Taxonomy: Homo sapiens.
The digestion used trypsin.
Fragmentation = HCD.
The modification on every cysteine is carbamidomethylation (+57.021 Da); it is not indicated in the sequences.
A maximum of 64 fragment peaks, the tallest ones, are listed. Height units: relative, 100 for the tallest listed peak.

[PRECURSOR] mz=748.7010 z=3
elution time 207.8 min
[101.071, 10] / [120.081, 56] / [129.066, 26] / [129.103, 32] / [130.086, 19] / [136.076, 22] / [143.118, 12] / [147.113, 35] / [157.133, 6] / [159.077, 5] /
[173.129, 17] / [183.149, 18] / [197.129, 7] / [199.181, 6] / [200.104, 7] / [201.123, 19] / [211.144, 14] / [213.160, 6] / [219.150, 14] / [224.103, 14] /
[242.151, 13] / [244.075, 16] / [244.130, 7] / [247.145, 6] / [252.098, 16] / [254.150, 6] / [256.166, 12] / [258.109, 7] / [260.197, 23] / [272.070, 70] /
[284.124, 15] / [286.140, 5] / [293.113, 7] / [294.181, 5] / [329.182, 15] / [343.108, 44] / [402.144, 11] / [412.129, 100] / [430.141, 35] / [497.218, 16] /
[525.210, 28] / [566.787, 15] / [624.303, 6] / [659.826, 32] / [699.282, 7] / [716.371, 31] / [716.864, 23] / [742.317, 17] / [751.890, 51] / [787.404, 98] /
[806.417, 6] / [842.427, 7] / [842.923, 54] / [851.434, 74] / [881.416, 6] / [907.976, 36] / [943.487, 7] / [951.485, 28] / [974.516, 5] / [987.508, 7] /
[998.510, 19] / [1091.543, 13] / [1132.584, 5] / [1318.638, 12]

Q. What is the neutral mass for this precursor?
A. 2243.081 Da; that is (m/z − 1.00728) times 3.

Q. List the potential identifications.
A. {"(pyro)-QCASLQAAIADAEQRGEMALK": "99%"}

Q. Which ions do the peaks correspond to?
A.
147.113 y1
260.197 y2
1132.584 y10
566.787 y10 2+
624.303 y11 2+
1318.638 y12
659.826 y12 2+
716.371 y13 2+
751.890 y14 2+
787.404 y15 2+
851.434 y16 2+
907.976 y17 2+
951.485 y18 2+
272.070 b2
343.108 b3
430.141 b4
742.317 b7
129.103 y1-H2O
130.086 y1-NH3
842.427 y16-H2O 2+
842.923 y16-NH3 2+
412.129 b4-H2O
525.210 b5-H2O
244.075 a2
402.144 a4
159.077 internal-AS
173.129 internal-SL-CO
200.104 internal-QA
201.123 internal-SL
242.151 internal-LQ
256.166 internal-AAI
258.109 internal-EQ
329.182 internal-SLQ
101.071 imm. Q

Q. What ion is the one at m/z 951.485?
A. At m/z 951.485: y18 2+, corresponding to the last 18 residues (SLQAAIADAEQRGEMALK), charge 2+.

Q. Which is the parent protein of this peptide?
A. Keratin, type II cytoskeletal 6C (KRT6C, P48668), residues 401 to 421.

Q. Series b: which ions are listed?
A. b2, b3, b4 and b7.

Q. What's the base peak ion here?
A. It is b4-H2O at m/z 412.129: the first 4 residues (QCAS), charge 1+ after loss of water.